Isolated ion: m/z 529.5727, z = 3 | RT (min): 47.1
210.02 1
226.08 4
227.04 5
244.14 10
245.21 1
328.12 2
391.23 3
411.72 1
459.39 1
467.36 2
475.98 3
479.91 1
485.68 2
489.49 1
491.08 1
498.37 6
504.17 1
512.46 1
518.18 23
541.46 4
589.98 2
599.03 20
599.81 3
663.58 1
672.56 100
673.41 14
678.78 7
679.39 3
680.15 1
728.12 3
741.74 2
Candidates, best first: {"DQFDMQYSLFHR": "99%"}
Chemical formula: C71H99N19O21S
Matched intensity: 65%
Taxon: Trypanosoma brucei
Observed mass: 1585.696 Da
Order taken from the database: D1-Q2, Q6-R12
Peak assignments:
- 475.98: y7++
- 541.46: y8++
- 599.03: y9++
- 672.56: y10++
- 244.14: b2
- 391.23: b3
- 226.08: b2-H2O
- 227.04: b2-NH3

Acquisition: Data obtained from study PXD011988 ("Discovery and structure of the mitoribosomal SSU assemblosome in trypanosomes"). Species sampled: Trypanosoma brucei brucei TREU927. The sample: strain: TREU927; material: affinity-purified mitoribosomal small subunit assembly intermediate. The proteins had been digested by trypsin. The peptides were measured on LTQ Orbitrap Elite. Fragments were measured at unit resolution, so match them within 0.5 m/z.